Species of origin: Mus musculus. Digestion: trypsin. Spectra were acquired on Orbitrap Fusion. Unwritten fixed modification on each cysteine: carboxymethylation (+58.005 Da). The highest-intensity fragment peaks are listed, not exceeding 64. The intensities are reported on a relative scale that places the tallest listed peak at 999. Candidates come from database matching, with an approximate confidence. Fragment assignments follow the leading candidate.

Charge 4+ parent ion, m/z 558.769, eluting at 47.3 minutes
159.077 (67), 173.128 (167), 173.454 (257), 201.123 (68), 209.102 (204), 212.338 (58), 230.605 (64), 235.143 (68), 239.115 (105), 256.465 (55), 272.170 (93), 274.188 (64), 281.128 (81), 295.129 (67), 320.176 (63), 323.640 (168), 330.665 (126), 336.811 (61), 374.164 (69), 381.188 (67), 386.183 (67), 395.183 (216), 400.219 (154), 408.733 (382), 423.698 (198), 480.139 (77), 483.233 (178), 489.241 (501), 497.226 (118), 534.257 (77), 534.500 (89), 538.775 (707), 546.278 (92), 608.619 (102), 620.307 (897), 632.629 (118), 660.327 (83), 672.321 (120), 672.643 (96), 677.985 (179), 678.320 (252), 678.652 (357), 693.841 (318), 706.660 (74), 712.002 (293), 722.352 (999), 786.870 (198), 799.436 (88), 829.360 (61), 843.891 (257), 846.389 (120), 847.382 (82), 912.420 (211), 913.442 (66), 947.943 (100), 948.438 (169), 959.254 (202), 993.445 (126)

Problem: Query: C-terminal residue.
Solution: Arginine (R).

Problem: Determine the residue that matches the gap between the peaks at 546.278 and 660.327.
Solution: The gap comes to 114.049. The residue that fits is asparagine (N), residue mass 114.043.

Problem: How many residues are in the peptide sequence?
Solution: Its length is 19 residues.

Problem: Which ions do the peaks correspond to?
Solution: 272.170 is y2 +PR; 408.733 is y7^2; 489.241 is y8^2 +C; 538.775 is y9^2 +V; 620.307 is y10^2 +Y; 693.841 is y11^2 +F; 722.352 is y12^2 +G; 786.870 is y13^2 +E; 843.891 is y14^2 +N; 912.420 is y15^2 +H; 608.619 is y15^3; 947.943 is y16^2 +A; 677.985 is y17^3 +H; 201.123 is b2 +VT; 546.278 is b5 +HAH; 660.327 is b6 +N; 330.665 is b6^2; 395.183 is b7^2 +E; 846.389 is b8 +G; 423.698 is b8^2; 993.445 is b9 +F; 497.226 is b9^2; 386.183 is b10^3 +Y; 799.436 is y7-NH3; 400.219 is y7-NH3^2; 320.176 is b3-H2O; 829.360 is b8-NH3; 173.128 is a2; 209.102 is internal HA; 239.115 is internal TH; 678.320 is y17^3 13C; 678.652 is y17^3 13C2; 948.438 is y16^2 13C

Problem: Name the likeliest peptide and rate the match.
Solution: VTHAHNEGFYVCPGPHRPR
Match confidence: 99%
Other candidates: none in contention

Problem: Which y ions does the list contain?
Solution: y2, y7, y8, y9, y10, y11, y12, y13, y14, y15, y16 and y17.

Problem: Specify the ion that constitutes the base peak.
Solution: The peak at m/z 722.352 is assigned to y12^2, which represents the last 12 residues (GFYVCPGPHRPR), charge 2+.